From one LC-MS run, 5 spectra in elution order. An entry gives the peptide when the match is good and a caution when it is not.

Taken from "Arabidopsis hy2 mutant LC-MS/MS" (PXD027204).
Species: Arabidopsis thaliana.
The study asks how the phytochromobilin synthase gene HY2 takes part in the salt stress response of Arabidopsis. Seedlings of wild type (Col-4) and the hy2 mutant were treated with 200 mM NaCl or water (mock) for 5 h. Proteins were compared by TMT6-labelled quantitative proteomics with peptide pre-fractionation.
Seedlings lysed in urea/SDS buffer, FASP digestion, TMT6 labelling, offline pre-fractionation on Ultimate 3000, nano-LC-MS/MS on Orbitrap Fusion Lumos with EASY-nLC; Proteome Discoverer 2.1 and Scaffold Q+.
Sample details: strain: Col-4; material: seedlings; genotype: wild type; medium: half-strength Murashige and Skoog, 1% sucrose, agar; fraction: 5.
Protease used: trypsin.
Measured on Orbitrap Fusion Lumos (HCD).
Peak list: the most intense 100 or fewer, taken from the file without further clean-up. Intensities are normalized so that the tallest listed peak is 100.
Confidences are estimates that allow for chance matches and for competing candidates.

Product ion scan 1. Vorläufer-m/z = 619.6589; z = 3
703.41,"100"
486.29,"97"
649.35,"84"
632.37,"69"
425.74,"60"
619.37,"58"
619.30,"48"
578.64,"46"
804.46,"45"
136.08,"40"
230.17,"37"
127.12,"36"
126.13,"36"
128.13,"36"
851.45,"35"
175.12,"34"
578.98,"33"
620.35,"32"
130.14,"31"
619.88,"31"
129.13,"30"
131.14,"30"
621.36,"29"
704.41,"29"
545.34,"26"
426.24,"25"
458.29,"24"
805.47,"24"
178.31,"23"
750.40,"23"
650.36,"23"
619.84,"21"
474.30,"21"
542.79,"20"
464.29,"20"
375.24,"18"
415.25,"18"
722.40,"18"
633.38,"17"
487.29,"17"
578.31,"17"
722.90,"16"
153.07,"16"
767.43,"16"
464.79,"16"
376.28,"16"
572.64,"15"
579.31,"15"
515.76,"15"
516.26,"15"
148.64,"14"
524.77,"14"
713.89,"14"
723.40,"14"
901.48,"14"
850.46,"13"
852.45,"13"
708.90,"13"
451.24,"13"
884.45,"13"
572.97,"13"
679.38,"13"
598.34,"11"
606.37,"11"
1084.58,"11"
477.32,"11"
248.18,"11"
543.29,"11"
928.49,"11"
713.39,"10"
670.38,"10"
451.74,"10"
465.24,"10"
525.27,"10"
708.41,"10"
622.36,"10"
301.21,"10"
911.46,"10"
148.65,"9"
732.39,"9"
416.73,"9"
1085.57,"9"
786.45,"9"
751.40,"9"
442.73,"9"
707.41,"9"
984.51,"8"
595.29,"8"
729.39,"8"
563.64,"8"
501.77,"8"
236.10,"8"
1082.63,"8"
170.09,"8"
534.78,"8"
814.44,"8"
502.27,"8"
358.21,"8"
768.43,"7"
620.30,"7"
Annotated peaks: none
Proposed peptide: unassigned

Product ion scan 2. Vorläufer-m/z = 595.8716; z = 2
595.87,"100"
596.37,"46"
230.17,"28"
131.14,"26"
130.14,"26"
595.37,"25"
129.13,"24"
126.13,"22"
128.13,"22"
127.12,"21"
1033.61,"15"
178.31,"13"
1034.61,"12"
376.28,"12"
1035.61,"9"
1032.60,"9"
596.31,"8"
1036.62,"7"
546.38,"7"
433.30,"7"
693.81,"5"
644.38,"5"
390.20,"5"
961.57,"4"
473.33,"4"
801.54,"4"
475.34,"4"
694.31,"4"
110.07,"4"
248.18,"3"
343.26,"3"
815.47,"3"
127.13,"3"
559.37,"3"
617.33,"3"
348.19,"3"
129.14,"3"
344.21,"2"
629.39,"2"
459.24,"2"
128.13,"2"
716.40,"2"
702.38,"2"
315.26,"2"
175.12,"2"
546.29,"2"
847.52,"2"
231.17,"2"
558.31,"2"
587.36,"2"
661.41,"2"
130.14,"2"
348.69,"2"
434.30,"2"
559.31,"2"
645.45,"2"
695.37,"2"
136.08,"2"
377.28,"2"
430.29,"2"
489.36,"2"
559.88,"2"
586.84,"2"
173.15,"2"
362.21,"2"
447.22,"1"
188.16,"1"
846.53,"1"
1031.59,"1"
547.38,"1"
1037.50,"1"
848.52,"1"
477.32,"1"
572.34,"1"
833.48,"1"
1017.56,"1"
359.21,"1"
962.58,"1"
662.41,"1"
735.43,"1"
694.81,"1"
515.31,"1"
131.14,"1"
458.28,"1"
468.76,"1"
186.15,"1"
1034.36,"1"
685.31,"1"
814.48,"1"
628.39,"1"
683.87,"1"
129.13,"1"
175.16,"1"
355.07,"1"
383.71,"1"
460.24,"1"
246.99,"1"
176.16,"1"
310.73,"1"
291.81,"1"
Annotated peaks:
mz,ion
595.87,parent 2+
596.37,parent 2+ iso1
230.17,intact tag
131.14,tag reporter
130.14,tag reporter
129.13,tag reporter
126.13,tag reporter
128.13,tag reporter
127.12,tag reporter
376.28,y1
546.38,y3
390.20,b1
801.54,y6
475.34,y2
815.47,b6
127.13,tag reporter
129.14,tag reporter
128.13,tag reporter
716.40,b5
546.29,b3
231.17,intact tag iso1
587.36,parent-NH3 2+
130.14,tag reporter
645.45,y4
377.28,y1 iso1
362.21,a1
547.38,y3 iso1
131.14,tag reporter
129.13,tag reporter
Proposed peptide: (+229.16)-C(+57.02)VGVAVK(+229.16) (0.50)

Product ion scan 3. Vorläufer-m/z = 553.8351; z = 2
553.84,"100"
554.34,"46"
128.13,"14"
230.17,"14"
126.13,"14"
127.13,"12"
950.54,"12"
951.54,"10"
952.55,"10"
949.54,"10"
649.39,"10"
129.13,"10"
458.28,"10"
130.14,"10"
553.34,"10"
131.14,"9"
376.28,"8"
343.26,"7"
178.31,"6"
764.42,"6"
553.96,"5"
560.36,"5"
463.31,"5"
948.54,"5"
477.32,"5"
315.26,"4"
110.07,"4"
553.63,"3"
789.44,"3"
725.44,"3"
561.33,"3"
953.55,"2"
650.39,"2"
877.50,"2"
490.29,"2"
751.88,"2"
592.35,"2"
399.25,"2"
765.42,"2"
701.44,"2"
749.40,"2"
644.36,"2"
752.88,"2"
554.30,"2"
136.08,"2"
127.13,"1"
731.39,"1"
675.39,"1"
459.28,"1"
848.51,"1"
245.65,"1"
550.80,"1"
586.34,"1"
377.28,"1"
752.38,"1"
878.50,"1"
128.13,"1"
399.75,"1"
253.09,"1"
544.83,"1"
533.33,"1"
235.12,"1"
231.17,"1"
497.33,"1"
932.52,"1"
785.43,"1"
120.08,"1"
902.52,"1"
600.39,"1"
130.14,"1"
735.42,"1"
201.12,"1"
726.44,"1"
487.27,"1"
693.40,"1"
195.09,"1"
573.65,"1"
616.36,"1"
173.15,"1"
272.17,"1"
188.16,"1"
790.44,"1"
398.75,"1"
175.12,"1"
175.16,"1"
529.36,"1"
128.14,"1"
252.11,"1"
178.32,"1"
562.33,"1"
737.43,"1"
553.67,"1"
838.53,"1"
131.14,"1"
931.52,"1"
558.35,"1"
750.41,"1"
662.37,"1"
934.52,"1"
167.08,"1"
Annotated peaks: none
Proposed peptide: unidentified

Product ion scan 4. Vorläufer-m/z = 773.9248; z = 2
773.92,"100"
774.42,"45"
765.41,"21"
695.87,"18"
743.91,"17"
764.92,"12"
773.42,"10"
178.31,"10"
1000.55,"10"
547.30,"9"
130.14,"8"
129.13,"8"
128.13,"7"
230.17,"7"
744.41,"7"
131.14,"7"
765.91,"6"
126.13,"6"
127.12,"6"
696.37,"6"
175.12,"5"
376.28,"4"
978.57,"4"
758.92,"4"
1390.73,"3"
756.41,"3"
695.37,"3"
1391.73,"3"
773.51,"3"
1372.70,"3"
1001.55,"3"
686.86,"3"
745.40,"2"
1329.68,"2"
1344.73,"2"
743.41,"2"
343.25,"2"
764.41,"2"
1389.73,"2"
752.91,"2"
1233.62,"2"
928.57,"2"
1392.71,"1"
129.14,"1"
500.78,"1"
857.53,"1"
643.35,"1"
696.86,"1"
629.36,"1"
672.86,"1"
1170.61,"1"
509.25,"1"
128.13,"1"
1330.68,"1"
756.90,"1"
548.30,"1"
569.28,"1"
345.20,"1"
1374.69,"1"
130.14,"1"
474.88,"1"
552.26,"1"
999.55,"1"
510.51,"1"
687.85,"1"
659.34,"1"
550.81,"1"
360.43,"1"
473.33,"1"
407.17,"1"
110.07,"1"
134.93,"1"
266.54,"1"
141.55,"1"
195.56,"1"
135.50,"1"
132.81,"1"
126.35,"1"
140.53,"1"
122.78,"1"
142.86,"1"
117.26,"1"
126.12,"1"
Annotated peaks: none
Proposed peptide: not identified

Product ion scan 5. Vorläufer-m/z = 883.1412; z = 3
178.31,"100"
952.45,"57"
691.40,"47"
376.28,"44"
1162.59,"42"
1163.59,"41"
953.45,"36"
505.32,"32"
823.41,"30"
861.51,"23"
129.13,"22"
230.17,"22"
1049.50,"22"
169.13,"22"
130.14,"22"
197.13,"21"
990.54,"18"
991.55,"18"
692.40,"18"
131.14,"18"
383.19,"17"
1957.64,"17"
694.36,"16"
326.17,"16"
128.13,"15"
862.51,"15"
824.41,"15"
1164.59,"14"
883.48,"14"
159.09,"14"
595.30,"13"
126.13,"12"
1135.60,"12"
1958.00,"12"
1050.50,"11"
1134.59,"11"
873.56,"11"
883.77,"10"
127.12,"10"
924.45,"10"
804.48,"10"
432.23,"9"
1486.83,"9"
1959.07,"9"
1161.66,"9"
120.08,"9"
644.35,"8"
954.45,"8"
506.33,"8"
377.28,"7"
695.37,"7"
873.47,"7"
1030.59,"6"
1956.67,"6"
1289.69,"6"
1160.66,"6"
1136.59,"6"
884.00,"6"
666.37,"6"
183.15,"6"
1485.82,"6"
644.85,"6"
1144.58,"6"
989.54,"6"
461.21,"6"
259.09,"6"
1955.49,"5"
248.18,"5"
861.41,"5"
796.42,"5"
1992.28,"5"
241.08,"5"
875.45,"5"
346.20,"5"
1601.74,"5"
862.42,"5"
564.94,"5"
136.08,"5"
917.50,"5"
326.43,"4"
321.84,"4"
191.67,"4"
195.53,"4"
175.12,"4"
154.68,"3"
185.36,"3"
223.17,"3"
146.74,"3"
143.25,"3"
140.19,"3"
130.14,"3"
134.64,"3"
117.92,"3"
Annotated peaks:
mz,ion
952.45,b6
691.40,y3
376.28,y1
1162.59,b8
1163.59,b8 iso1
953.45,b6 iso1
505.32,y2
823.41,b5
861.51,y5
129.13,tag reporter
230.17,intact tag
1049.50,b7
169.13,int PV-CO
130.14,tag reporter
197.13,int PV
990.54,y6
991.55,y6 iso1
692.40,y3 iso1
131.14,tag reporter
383.19,int PVEG
694.36,b4
326.17,int PVE
128.13,tag reporter
862.51,y5 iso1
824.41,b5 iso1
1164.59,b8 iso2
159.09,immonium W
595.30,b3
126.13,tag reporter
1135.60,a8 iso1
1050.50,b7 iso1
1134.59,a8
127.12,tag reporter
924.45,a6
804.48,y4
432.23,b2
1486.83,y11 iso1
954.45,b6 iso2
506.33,y2 iso1
377.28,y1 iso1
695.37,b4 iso1
1289.69,y9
1160.66,y8
1136.59,a8 iso2
666.37,a4
1485.82,y11
1144.58,b8-H2O
259.09,int EE
241.08,int EE-H2O
346.20,y3 2+
136.08,immonium Y
130.14,tag reporter
Proposed peptide: (+229.16)-SDYVEEPIPVEGLEGLWEK(+229.16) (0.90)
Theoretical neutral mass: 2646.3834 Da | Bond coverage: 15 of 18